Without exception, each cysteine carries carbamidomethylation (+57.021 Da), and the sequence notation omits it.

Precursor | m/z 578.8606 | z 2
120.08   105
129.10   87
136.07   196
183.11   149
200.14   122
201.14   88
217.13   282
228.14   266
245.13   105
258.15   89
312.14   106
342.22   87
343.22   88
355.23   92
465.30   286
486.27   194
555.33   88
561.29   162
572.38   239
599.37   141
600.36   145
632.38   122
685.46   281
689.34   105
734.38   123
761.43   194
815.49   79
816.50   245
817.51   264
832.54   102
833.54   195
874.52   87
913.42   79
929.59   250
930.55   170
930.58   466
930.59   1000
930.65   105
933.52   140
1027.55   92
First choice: INPFLQLLAK (prob. 0.90)
PTMs: none
Molecular formula: C56H93N13O13
Mass error: +4.4 ppm
Matched intensity: 27%
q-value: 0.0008
Observed mass: 1155.707 Da
Fragment assignments: y8 2+ at 465.30 | y6 at 685.46 | b2 at 228.14 | y8 at 929.59 | y5 at 572.38 | internal PFLQ at 486.27 | a2 at 200.14 | imm F at 120.08 | y7 at 832.54 | y7-NH3 at 815.49

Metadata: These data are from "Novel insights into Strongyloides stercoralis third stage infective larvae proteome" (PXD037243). The specimen is from Strongyloides stercoralis. Recorded for this sample: material: infective third-stage larvae (iL3); time: 3 days agar plate culture; extract: RapiGest SF in TEAB lysate, tryptic digest. The sample was digested using trypsin. Run on TripleTOF 5600.